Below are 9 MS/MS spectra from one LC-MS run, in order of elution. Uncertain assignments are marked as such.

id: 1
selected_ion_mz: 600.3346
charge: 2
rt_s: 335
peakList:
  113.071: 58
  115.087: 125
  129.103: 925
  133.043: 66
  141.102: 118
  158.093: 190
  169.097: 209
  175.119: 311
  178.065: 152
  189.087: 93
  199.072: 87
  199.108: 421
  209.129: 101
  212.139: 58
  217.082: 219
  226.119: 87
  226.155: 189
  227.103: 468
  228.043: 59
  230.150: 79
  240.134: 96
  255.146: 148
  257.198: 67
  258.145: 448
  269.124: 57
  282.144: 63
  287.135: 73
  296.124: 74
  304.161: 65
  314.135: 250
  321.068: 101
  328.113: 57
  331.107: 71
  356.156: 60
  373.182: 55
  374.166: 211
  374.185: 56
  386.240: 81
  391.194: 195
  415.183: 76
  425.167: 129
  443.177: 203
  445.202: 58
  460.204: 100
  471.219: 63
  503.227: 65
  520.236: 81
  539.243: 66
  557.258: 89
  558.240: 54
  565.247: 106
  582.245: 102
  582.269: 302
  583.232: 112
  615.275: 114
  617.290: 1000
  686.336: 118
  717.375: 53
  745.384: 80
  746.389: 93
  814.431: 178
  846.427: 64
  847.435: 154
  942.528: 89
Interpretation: KPTTEEKKPAA
Est. probability: 90%
Also possible: -
Chemical formula: C52H90N14O18
Mass error: -0.9 ppm
Bonds covered: 4 of 10
Organism: Mus musculus
Peak assignments: b2-NH3 = 209.129, b2 = 226.155, y3-H2O = 240.134, y3 = 258.145, y4 = 386.240, b6 = 686.336, b7 = 814.431, b8 = 942.528

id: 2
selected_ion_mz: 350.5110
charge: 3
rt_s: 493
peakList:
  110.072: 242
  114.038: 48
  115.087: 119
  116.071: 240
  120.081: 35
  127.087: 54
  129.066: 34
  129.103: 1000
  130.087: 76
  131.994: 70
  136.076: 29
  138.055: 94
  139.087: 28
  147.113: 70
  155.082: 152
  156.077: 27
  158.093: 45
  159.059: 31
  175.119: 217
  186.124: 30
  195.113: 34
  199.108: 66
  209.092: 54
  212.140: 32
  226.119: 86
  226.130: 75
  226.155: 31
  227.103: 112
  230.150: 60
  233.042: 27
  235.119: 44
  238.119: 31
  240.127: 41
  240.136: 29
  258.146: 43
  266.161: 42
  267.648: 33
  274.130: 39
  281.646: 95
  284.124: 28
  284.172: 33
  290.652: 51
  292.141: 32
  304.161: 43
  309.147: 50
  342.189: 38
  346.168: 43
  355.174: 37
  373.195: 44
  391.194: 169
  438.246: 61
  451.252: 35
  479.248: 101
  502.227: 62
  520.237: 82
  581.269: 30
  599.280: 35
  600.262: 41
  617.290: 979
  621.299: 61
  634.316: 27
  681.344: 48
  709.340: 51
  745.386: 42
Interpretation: RQGHTEPQP
Est. probability: 98%
Also possible: -
Chemical formula: C43H68N16O15
Mass error: +5.9 ppm
Bonds covered: 5 of 8
Organism: Mus musculus
Peak assignments: immonium H = 110.072, y1 = 116.071, y2-H2O = 226.119, y2-NH3 = 227.103, b4++ = 240.127, b5-H2O++ = 281.646, b5++ = 290.652, b3 = 342.189, b6-H2O++ = 346.168, b6++ = 355.174, a4 = 451.252, b4 = 479.248, a6 = 681.344, b6 = 709.340

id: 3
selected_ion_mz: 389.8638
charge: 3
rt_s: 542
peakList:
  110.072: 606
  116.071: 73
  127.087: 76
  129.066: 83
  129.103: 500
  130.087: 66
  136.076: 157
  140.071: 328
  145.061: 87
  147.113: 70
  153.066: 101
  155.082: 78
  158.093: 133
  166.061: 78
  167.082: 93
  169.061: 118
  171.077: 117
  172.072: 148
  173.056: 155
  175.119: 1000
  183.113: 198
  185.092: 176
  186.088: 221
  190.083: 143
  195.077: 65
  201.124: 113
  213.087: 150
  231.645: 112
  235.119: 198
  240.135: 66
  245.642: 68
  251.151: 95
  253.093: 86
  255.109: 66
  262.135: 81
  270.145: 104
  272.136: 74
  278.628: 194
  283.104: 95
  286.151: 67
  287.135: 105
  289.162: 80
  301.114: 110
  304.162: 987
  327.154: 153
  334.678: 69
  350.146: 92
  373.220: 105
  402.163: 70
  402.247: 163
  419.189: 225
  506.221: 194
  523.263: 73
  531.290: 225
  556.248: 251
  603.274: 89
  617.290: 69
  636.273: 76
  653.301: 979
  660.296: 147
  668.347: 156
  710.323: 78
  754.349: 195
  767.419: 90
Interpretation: EKLHGPSDER
Est. probability: 50%
Also possible: EKLHGPDSER (25%)
These differ by one swap of neighbours.
Peak assignments under the best match: immonium H = 110.072, y1-NH3 = 158.093, y1 = 175.119, b2-H2O = 240.135, b4-H2O++ = 245.642, y2-H2O = 286.151, y2-NH3 = 287.135, y2 = 304.162, y3-NH3 = 402.163, y3 = 419.189, y4 = 506.221, y5 = 603.274, y6 = 660.296

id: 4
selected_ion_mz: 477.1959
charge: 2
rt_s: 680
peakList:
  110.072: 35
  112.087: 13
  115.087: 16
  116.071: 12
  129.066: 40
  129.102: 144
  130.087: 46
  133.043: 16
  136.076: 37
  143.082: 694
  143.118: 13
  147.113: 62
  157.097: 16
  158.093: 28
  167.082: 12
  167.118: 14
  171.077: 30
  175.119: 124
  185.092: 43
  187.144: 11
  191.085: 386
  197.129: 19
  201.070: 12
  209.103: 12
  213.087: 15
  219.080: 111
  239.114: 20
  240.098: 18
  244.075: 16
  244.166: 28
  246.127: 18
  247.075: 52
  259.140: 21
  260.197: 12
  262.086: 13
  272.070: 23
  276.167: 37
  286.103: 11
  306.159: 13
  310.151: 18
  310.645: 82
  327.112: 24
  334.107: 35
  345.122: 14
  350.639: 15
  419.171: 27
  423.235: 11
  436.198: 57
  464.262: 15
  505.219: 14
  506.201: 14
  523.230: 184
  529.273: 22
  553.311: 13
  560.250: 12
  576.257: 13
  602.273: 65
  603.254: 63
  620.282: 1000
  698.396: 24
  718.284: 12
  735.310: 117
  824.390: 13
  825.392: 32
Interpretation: SMDPSC[Carbamidomethyl]TR
Est. probability: 99%
Also possible: -
Chemical formula: C35H60N12O15S2
Mass error: +3.1 ppm
Bonds covered: 6 of 7
Organism: Mus musculus
Peak assignments: immonium R-NH3 = 112.087, immonium C(cam) = 133.043, internal PS-CO = 157.097, y1-NH3 = 158.093, internal PS-H2O = 167.082, y1 = 175.119, internal PS = 185.092, a2 = 191.085, b2-H2O = 201.070, internal DP = 213.087, b2 = 219.080, internal C[Carbamidomethyl]T-H2O = 244.075, internal MD = 247.075, y2-NH3 = 259.140, internal C[Carbamidomethyl]T = 262.086, y2 = 276.167, y5++ = 310.645, internal PSC[Carbamidomethyl]-H2O = 327.112, b3 = 334.107, internal PSC[Carbamidomethyl] = 345.122, y3-NH3 = 419.171, y3 = 436.198, y4-H2O = 505.219, y4-NH3 = 506.201, y4 = 523.230, y5-H2O = 602.273, y5-NH3 = 603.254, y5 = 620.282, y6-NH3 = 718.284, y6 = 735.310

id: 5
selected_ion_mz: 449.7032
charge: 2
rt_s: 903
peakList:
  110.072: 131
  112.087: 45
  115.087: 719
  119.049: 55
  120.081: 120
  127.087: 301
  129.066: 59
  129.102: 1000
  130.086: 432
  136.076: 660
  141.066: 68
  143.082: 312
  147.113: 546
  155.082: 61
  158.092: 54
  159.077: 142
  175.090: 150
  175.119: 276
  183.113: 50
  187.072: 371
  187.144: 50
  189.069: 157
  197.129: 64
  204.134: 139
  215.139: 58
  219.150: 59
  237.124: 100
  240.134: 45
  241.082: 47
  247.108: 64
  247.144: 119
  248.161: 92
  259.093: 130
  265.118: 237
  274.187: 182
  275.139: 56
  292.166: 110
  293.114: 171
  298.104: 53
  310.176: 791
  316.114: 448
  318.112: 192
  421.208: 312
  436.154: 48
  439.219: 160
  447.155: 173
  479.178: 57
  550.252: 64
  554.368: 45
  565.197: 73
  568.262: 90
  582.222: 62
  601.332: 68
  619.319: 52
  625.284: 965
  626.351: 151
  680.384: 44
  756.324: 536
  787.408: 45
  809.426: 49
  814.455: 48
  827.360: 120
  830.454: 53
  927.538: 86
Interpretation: AAMGEEYK
Est. probability: 99%
Also possible: -
Chemical formula: C38H59N9O14S
Mass error: +1.8 ppm
Bonds covered: 7 of 7
Organism: Mus musculus
Peak assignments: a2 = 115.087, y1-H2O = 129.102, y1-NH3 = 130.086, immonium Y = 136.076, b2 = 143.082, y1 = 147.113, internal GE-CO = 159.077, internal GE = 187.072, internal MG = 189.069, internal EE-H2O = 241.082, internal EE = 259.093, internal EY-CO = 265.118, y2-H2O = 292.166, internal EY = 293.114, internal GEE-H2O = 298.104, y2 = 310.176, internal GEE = 316.114, internal MGE = 318.112, y3-H2O = 421.208, y3 = 439.219, internal MGEE = 447.155, internal GEEY = 479.178, y4-H2O = 550.252, y4 = 568.262, y5 = 625.284, y6 = 756.324, y7 = 827.360

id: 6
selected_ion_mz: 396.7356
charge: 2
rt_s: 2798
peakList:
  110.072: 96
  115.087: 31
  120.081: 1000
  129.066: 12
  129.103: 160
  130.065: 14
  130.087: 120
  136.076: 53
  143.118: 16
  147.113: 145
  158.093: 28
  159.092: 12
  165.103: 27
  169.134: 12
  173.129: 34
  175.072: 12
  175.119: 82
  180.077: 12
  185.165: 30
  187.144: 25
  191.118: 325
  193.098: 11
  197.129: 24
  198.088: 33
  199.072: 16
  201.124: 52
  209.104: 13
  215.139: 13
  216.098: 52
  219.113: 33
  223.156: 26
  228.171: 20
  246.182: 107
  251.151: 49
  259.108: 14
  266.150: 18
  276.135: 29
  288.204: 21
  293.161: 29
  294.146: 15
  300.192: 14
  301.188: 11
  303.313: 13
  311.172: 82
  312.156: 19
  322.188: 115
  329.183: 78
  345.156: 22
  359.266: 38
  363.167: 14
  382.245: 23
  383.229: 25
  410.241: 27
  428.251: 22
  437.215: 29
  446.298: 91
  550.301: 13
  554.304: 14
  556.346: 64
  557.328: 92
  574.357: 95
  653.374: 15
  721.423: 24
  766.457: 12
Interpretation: AFQSLVK
Est. probability: 99%
Also possible: -
Chemical formula: C37H61N9O10
Mass error: +3.2 ppm
Bonds covered: 6 of 6
Peak assignments: immonium F = 120.081, y1-H2O = 129.103, y1-NH3 = 130.087, y1 = 147.113, internal SL-CO = 173.129, a2 = 191.118, internal QS-H2O = 198.088, internal SL = 201.124, y4-NH3++ = 215.139, internal QS = 216.098, b2 = 219.113, y2-H2O = 228.171, y2 = 246.182, internal FQ = 276.135, internal SLV = 300.192, internal QSL-H2O = 311.172, internal QSL = 329.183, internal FQS-H2O = 345.156, y3 = 359.266, internal FQS = 363.167, internal QSLV = 428.251, y4 = 446.298, y5-H2O = 556.346, y5-NH3 = 557.328, y5 = 574.357, y6 = 721.423

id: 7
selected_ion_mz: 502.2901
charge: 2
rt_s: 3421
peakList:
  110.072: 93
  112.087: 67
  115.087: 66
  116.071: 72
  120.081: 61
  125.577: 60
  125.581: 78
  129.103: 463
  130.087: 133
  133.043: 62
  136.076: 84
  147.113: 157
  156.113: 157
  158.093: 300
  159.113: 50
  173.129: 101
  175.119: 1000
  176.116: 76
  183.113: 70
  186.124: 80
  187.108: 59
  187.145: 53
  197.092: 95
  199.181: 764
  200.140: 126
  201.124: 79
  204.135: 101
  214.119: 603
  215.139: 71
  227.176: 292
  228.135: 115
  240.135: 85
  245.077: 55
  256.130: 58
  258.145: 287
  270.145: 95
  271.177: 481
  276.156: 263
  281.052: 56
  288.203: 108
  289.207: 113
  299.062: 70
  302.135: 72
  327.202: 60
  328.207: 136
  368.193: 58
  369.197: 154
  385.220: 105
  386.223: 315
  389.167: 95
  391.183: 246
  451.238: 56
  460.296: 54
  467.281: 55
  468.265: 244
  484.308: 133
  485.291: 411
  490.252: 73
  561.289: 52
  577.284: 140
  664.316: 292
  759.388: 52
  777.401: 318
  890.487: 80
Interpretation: LLLSSVDEK
Est. probability: 99%
Also possible: -
Chemical formula: C44H78N10O16
Mass error: +5.9 ppm
Bonds covered: 8 of 8
Organism: Mus musculus
Peak assignments: y1-H2O = 129.103, y1-NH3 = 130.087, y1 = 147.113, a2 = 199.181, b2 = 227.176, y2-H2O = 258.145, y2 = 276.156, internal SVD = 302.135, internal SSVD = 389.167, y3 = 391.183, y4 = 490.252, y5 = 577.284, y6 = 664.316, y7-H2O = 759.388, y7 = 777.401, y8 = 890.487

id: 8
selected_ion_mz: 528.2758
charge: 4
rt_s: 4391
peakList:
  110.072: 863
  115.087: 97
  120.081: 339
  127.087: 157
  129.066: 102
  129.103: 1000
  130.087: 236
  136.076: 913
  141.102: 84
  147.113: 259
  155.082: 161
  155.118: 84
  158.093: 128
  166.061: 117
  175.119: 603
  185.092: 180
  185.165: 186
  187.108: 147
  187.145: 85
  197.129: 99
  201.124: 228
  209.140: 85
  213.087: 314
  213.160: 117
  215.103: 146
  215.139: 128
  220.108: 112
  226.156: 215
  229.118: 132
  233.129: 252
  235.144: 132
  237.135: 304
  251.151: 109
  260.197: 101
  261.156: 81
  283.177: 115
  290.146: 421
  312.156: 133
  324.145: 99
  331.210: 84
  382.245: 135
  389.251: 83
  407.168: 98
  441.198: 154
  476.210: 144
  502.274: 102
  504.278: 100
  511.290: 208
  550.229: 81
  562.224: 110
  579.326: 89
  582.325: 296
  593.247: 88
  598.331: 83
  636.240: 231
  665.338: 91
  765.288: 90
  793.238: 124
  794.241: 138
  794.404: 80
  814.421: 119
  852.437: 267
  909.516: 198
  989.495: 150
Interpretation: GPKVEAPDVEVHGPDWHLK
Est. probability: 99%
Also possible: -
Chemical formula: C96H144N26O28
Mass error: +4.6 ppm
Bonds covered: 10 of 18
Organism: Mus musculus
Peak assignments: immonium H = 110.072, a2 = 127.087, y1-H2O = 129.103, y1-NH3 = 130.087, y1 = 147.113, b2 = 155.082, y2 = 260.197, b3 = 283.177, internal PDV = 312.156, b4 = 382.245, internal HGPD = 407.168, internal PDVE = 441.198, b5 = 511.290, b6 = 582.325, b8 = 794.404, y7 = 852.437, y8 = 989.495

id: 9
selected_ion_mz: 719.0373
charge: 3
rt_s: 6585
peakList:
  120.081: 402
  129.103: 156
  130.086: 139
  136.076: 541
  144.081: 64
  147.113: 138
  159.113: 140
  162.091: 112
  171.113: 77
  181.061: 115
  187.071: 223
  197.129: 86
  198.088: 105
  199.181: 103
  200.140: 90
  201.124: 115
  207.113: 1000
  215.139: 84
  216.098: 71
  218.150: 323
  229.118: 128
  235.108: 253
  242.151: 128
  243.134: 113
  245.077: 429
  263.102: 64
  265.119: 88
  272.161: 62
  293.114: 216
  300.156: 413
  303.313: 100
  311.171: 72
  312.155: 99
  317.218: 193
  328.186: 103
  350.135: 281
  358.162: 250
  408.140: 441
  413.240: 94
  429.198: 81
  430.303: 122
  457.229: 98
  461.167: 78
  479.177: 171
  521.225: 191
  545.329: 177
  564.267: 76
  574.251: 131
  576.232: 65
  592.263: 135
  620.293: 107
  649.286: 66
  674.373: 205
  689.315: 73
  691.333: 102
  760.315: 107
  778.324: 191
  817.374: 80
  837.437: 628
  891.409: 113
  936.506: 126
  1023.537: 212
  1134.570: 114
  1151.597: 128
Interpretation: SFDELGEIIQSVYEDLVAK
Est. probability: 99%
Also possible: -
Chemical formula: C97H151N21O34
Mass error: +7.8 ppm
Bonds covered: 17 of 18
Organism: Mus musculus
Peak assignments: immonium F = 120.081, y1-H2O = 129.103, y1-NH3 = 130.086, immonium Y = 136.076, y1 = 147.113, y3++ = 159.113, internal LG = 171.113, internal GE = 187.071, internal QS-H2O = 198.088, y2-H2O = 200.140, y2-NH3 = 201.124, a2 = 207.113, internal EL-CO = 215.139, internal QS = 216.098, y2 = 218.150, internal DL = 229.118, b2 = 235.108, internal IQ = 242.151, internal EL = 243.134, internal DE = 245.077, internal FD = 263.102, internal YE-CO = 265.119, internal YE = 293.114, internal ELG = 300.156, y3 = 317.218, internal DLV = 328.186, b3 = 350.135, internal DEL = 358.162, internal YED = 408.140, internal LGEI = 413.240, internal ELGE = 429.198, y4 = 430.303, internal EDLV = 457.229, b4-H2O = 461.167, b4 = 479.177, internal YEDL = 521.225, y5 = 545.329, a5 = 564.267, b5-H2O = 574.251, b5 = 592.263, b6 = 649.286, y6 = 674.373, b7-H2O = 760.315, b7 = 778.324, y7 = 837.437, b8 = 891.409, y8 = 936.506, y9 = 1023.537, y10-NH3 = 1134.570, y10 = 1151.597

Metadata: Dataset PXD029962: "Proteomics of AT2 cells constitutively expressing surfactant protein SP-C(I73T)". The material is from Mus musculus. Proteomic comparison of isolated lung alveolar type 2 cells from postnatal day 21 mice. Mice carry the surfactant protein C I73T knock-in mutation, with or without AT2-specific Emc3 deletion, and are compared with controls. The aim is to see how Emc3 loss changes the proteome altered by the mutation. The protease used was trypsin. Fragmentation: HCD; instrument: Q Exactive HF.